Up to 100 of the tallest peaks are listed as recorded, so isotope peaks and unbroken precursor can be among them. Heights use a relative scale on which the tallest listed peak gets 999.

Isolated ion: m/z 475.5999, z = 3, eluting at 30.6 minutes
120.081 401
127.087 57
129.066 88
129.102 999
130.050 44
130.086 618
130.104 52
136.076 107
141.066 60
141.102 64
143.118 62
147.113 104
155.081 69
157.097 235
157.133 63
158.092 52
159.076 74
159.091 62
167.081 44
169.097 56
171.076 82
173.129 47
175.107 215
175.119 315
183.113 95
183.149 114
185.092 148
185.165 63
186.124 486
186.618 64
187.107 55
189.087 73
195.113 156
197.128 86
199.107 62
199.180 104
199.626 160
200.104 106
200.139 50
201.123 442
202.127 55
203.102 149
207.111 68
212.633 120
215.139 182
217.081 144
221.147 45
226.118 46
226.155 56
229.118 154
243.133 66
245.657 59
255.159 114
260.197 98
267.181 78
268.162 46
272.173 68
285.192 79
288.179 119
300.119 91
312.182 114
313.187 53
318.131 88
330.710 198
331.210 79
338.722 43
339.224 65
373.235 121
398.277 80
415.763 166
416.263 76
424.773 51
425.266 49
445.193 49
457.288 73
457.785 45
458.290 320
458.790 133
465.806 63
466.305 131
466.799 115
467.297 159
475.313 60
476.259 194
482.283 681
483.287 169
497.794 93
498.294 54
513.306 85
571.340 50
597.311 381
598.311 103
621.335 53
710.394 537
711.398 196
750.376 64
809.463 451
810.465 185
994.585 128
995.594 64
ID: TTDIGKVLDGLHR
Confidence in the match: 0.99
Next best: nothing close
Modifications: none
Precursor error: -0.3 ppm
Matched intensity: 32%
Backbone bonds with an ion: 10 of 12
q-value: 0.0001
Observed mass: 1423.778 Da
Peptide ends: one end was not made by the enzyme
Order taken from the database: G5-K6
Matched peaks: y1 (175.119), y2 (312.182), y3 (425.266), y4 (482.283), y5 (597.311), y6 (710.394), y7 (809.463), y9 (994.585), y9++ (497.794), b2 (203.102), b3 (318.131), y1-NH3 (158.092), b2-H2O (185.092), b3-H2O (300.119), a2 (175.107), internal GKV (285.192), internal IGKV (398.277), y2 iso1 (313.187), y4 iso1 (483.287), y9++ iso1 (498.294), y5 iso1 (598.311), y6 iso1 (711.398), y7 iso1 (810.465), y9 iso1 (995.594)

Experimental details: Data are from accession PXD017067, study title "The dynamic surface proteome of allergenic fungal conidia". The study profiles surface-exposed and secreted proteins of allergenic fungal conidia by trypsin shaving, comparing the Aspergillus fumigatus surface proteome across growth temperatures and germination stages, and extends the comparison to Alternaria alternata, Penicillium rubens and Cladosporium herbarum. The sample: organism: Alternaria alternata; material: resting conidia. Digestion of the proteins employed trypsin. Instrument for these spectra: Q Exactive.